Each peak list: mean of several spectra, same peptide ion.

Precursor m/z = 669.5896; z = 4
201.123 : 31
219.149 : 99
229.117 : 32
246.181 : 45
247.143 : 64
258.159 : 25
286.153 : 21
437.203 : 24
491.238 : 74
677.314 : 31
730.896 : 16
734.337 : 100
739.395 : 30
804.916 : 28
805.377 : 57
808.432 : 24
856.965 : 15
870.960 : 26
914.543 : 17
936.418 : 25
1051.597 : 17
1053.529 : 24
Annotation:
y2-NH3+ 286.15
y4+ 491.24
y5+ 677.31
y6+ 734.34
b13-H2O++ 739.40
b14-H2O++ 804.92
y7+ 805.38
b8+ 914.54
y8+ 936.42
b9+ 1051.60
Leading candidate: IRELAAIFHQNTTMLMAGWGMQR
Conf.: very likely
Modifications: none; Matched intensity: 48%; Cleavages seen: 7 of 22; From protein: Biotin sulfoxide reductase (bisC, P20099)

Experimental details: The sample analysed here came from Escherichia coli. Fragmentation was done with HCD.